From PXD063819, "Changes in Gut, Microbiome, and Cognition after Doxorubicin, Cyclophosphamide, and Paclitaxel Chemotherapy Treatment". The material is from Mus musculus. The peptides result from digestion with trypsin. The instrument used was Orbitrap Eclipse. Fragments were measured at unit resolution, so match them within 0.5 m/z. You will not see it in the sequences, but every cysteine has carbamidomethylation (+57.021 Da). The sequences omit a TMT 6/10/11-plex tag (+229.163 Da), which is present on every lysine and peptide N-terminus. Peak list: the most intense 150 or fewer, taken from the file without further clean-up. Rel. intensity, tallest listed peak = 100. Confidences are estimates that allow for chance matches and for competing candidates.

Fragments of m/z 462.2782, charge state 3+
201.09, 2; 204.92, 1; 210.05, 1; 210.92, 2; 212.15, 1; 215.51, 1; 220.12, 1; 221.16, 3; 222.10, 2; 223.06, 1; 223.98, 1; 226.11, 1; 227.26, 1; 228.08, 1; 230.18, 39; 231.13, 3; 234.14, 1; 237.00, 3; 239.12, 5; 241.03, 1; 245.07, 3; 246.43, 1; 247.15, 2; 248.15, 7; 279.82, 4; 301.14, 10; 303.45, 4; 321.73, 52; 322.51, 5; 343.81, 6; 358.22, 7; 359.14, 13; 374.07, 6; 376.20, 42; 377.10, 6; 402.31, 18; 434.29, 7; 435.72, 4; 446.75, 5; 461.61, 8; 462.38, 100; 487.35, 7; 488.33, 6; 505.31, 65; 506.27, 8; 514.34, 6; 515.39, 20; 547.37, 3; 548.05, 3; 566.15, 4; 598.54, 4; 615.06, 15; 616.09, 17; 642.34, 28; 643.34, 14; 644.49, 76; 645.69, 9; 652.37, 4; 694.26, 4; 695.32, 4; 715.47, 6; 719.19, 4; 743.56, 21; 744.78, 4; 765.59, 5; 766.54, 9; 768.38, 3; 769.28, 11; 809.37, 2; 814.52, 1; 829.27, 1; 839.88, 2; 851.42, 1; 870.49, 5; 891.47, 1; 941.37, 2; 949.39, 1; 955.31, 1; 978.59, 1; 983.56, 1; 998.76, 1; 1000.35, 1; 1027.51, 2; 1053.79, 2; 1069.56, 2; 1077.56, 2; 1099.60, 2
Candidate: ATIEVHEK, probability 99%
Modified residues: only the fixed ones; Molecular formula: C56[13C]8H107N13[15N]2O18; Theoretical neutral mass: 1383.8128 Da; Backbone bonds with an ion: 7 of 7; Order not shown by the fragments: none
Peak annotations: 248.15 y4^3, 301.14 b1, 321.73 y3^2, 358.22 y1-H2O, 359.14 y1-NH3, 376.20 y1, 377.10 y1 iso1, 402.31 b2, 435.72 y5^2, 505.31 y2, 506.27 y2 iso1, 515.39 b3, 642.34 y3, 643.34 y3 iso1, 644.49 b4, 645.69 b4 iso1, 743.56 b5, 870.49 y5